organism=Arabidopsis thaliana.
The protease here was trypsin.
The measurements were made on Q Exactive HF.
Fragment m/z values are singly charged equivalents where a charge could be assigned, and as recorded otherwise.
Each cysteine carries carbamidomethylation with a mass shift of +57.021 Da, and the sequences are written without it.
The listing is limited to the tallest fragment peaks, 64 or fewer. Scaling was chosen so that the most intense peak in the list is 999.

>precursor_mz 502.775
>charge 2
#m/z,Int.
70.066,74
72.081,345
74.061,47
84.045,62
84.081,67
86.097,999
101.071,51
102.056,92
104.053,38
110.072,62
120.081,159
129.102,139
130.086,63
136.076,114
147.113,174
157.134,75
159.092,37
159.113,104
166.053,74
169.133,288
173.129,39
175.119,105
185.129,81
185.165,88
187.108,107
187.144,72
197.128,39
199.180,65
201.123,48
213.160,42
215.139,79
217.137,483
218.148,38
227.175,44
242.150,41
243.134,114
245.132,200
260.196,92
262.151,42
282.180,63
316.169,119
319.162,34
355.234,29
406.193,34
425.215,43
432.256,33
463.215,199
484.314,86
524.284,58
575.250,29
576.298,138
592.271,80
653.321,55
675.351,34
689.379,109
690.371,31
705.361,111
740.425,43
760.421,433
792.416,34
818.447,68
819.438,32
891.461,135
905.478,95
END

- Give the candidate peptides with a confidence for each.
  IMALLGSGDK
Probability correct: 99%
Not ruled out: nothing close

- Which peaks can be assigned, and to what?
  86.097 imm L/I | 217.137 a2 | 760.421 y8 | 245.132 b2 | 463.215 y5 | 147.113 y1 | 129.102 y1-H2O | 576.298 y6 | 891.461 y9 | 316.169 b3 | 689.379 y7 | 185.129 AL internal | 157.134 AL-CO internal | 84.081 imm K-NH3 | 199.180 LL-CO internal | 130.086 y1-NH3 | 227.175 LL internal | 104.053 imm M | 406.193 y4 | 319.162 y3 | 355.234 ALLG internal